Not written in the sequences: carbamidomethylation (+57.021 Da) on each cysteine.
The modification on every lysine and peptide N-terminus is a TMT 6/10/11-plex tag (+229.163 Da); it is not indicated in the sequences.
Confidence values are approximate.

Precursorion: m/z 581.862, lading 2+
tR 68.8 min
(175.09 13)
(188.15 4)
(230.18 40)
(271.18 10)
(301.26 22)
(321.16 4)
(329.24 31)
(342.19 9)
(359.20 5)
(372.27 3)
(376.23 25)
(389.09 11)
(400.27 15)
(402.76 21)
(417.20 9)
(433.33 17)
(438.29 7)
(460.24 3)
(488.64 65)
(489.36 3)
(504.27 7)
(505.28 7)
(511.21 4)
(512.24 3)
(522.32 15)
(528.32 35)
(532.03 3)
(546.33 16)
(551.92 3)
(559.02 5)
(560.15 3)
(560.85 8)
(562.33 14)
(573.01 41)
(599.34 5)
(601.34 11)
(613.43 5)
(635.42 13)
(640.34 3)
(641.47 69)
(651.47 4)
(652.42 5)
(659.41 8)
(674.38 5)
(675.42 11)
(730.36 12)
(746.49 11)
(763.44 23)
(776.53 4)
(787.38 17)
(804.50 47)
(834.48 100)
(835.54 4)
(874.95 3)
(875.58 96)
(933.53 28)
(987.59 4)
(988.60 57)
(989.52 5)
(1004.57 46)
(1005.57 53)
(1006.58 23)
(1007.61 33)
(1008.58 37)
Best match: VAQIYAIR
ID confidence: almost certain
Modified residues: only the fixed ones | Molecular formula: C51[13C]4H92N13[15N]O13 | Intensity explained: 55% | Protein: Small ribosomal subunit protein uS9 (RPS16, P62249) | Taxon: Homo sapiens | Measured neutral mass: 1161.709 Da
Peak identities:
(175.09 13) <y1>
(188.15 4) <none>
(230.18 40) <none>
(271.18 10) <y2-NH3>
(301.26 22) <a1>
(321.16 4) <none>
(329.24 31) <b1>
(342.19 9) <y3-NH3>
(359.20 5) <y3>
(372.27 3) <a2>
(376.23 25) <none>
(389.09 11) <none>
(400.27 15) <b2>
(402.76 21) <none>
(417.20 9) <none>
(433.33 17) <none>
(438.29 7) <none>
(460.24 3) <none>
(488.64 65) <none>
(489.36 3) <none>
(504.27 7) <y4-H2O>
(505.28 7) <y4-NH3>
(511.21 4) <b3-NH3>
(512.24 3) <none>
(522.32 15) <y4>
(528.32 35) <b3>
(532.03 3) <none>
(546.33 16) <none>
(551.92 3) <none>
(559.02 5) <none>
(560.15 3) <none>
(560.85 8) <none>
(562.33 14) <none>
(573.01 41) <precursor-H2O++>
(599.34 5) <none>
(601.34 11) <none>
(613.43 5) <a4>
(635.42 13) <y5>
(640.34 3) <none>
(641.47 69) <b4>
(651.47 4) <none>
(652.42 5) <none>
(659.41 8) <none>
(674.38 5) <none>
(675.42 11) <none>
(730.36 12) <none>
(746.49 11) <y6-NH3>
(763.44 23) <y6>
(776.53 4) <a5>
(787.38 17) <b5-NH3>
(804.50 47) <b5>
(834.48 100) <y7>
(835.54 4) <y7 isotope>
(874.95 3) <none>
(875.58 96) <b6>
(933.53 28) <none>
(987.59 4) <none>
(988.60 57) <b7>
(989.52 5) <b7 isotope>
(1004.57 46) <none>
(1005.57 53) <none>
(1006.58 23) <none>
(1007.61 33) <none>
(1008.58 37) <none>

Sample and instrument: The sample was prepared from Homo sapiens. The sample: run type: fraction series; strain: Jurkat; material: cells; health: T-cell acute lymphoblastic leukemia cell line; time: 4 hours; tmt channels: vehicle (DMSO) x3, ALV1 1 µM, ALV2 1 µM; fraction: 3. Protease for the digest: trypsin. MS2 spectra: CID, acquired on Orbitrap Fusion Lumos. Fragment tolerance: 0.5 m/z.